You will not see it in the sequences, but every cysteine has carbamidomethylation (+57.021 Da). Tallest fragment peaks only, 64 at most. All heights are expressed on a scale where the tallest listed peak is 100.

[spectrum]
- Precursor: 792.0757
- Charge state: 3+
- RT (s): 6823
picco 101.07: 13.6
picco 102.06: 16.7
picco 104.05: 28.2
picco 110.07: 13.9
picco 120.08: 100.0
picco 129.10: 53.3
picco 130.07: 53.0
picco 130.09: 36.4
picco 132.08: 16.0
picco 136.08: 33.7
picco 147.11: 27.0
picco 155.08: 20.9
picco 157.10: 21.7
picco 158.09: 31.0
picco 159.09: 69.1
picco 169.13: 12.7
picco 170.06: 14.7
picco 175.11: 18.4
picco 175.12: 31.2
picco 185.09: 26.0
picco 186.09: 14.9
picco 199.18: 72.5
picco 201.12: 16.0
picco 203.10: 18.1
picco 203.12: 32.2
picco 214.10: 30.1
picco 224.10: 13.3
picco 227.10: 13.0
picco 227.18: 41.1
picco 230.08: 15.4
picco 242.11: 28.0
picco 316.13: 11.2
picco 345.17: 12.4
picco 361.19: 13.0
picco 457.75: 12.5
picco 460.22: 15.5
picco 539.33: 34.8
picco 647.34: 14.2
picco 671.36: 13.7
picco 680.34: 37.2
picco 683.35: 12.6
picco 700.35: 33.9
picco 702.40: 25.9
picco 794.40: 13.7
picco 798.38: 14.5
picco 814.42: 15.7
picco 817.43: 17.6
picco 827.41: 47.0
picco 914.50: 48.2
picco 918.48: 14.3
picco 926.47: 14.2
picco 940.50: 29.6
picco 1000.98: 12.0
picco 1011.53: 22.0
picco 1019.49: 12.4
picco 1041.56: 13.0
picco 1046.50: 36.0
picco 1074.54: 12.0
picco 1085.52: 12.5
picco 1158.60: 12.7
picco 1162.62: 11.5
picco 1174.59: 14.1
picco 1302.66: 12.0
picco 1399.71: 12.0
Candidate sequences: {"ILSPDDTLDLEFTPGIKDEQK": "strong, 90%"}
Calculated mass: 2373.1951 Da
Matched intensity: 29%
Protein match: Tafazzin family protein (TAZ1, A0A1D8PIG7)
Species: Candida albicans
Measured neutral mass: 2373.205 Da
Stretches of unproven order: S3-E11, F12-T13, P14-I16, K17-Q20
Ions assigned: imm Q 101.07, imm E 102.06, imm F 120.08, y(1)-H2O 129.10, y(1)-NH3 130.09, y(1) 147.11, a(2) 199.18, b(2) 227.18, y(8)^2 457.75, y(5) 647.34, y(8) 914.50, y(19)^2 1074.54, y(10) 1162.62
Probably mixed in: NAPGSFALFGGNSFAK [z=2] - b(2) 186.09, y(7) 680.34, y(8) 827.41, y(9) 940.50, y(10) 1011.53, y(11) 1158.60, y(13) 1302.66, y(14) 1399.71

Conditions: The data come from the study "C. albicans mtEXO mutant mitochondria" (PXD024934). Sample from Candida albicans. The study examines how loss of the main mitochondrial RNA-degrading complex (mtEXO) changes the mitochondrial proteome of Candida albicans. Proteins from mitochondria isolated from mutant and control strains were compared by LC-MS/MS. Sample conditions: material: isolated mitochondria; extract: FASP trypsin digest. The enzyme used for digestion was trypsin. Acquisition details: instrument LTQ Orbitrap Elite, fragmentation HCD.